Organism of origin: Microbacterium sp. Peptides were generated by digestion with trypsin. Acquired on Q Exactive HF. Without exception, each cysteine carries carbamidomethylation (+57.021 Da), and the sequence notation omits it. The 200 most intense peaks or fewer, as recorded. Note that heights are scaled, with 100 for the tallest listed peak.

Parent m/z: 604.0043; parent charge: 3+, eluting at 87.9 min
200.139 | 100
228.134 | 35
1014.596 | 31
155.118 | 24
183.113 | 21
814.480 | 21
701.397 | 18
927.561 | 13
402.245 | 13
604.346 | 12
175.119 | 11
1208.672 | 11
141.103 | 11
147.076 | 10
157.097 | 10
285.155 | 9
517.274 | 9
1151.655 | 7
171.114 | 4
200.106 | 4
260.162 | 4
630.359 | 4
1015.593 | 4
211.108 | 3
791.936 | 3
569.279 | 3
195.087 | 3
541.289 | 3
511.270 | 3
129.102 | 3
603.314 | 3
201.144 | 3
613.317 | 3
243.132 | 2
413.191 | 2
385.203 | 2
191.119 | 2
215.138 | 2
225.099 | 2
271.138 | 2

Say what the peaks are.
y1+ (175.119) | y3+ (402.245) | y4+ (517.274) | y5+ (630.359) | y6+ (701.397) | y7+ (814.480) | y8+ (927.561) | y9+ (1014.596) | y10+ (1151.655) | y11+ (1208.672) | y15++ (791.936) | b2+ (228.134) | b3+ (285.155) | b2-NH3+ (211.108) | a2+ (200.139) | GV-CO internal (129.102) | GV internal (157.097) | IG internal (171.114) | GH internal (195.087) | HS internal (225.099) | AFGH internal (413.191) | a2+ isotope (201.144) | y9+ isotope (1015.593)

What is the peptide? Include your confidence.
NIGVAFGHSLLALDNLR
Est. probability: 99%

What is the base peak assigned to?
m/z 200.139: a2+, the first 2 residues (NI), charge 1+, minus CO.

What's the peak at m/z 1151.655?
The ion y10+ gives the peak at m/z 1151.655; it corresponds to the last 10 residues (HSLLALDNLR), charge 1+.

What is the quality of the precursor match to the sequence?
The theoretical m/z is 604.0038, which gives an error of +0.7 ppm.